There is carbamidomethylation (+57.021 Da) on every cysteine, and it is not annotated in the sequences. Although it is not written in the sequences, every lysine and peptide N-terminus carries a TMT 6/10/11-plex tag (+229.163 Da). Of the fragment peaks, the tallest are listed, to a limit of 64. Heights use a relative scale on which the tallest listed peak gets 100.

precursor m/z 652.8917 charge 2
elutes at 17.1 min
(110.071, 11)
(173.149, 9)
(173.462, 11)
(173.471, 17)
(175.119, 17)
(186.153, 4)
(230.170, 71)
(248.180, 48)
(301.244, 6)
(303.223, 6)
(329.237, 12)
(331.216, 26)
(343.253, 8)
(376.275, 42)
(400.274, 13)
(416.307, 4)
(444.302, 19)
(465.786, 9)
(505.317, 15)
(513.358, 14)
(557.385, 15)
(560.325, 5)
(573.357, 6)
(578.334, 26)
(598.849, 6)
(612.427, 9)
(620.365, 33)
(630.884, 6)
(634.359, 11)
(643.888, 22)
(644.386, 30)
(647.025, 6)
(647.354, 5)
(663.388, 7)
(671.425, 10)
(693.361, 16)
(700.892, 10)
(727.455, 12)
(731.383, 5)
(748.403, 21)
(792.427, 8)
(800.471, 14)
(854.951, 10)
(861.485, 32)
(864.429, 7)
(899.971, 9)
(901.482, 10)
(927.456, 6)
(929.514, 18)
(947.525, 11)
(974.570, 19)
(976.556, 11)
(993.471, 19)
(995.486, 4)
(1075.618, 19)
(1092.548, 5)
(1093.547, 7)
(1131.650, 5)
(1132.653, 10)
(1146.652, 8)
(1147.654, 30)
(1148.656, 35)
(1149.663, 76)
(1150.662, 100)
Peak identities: y1 376.28, y2 505.32, y3 634.36, y4 748.40, y5 861.49, y6 974.57, b1 331.22, b2 444.30, b3 557.39, b4 671.43, b5 800.47, b6 929.51, y4-NH3 731.38, a1 303.22, a2 416.31, parent-H2O 2+ 643.89, parent-NH3 2+ 644.39, intact tag 230.17
Best match: TILNEEK
Certainty: 0.99
Monoisotopic mass: 1303.7753 Da | Explained intensity: 35% | Backbone bonds with an ion: 6 of 6 | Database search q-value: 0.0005 | From protein: Acetyltransferase-like protein (CTHT_0064420, G0SEN9) | Precursor neutral mass: 1303.769 Da | Residues the ladder does not order: none

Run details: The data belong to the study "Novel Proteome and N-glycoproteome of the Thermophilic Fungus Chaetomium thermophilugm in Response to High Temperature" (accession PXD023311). In terms of species, the sample is from Thermochaetoides thermophila. The sample: strain: CGMCC 3.17990; material: mycelium; medium: CCM medium; time: 3 days growth; temperature: 30, 50 and 55 °C mixed in one TMT set; fraction: 13. Proteolytic enzyme: trypsin. The mass spectrometer used was Q Exactive Plus, with HCD as the fragmentation method.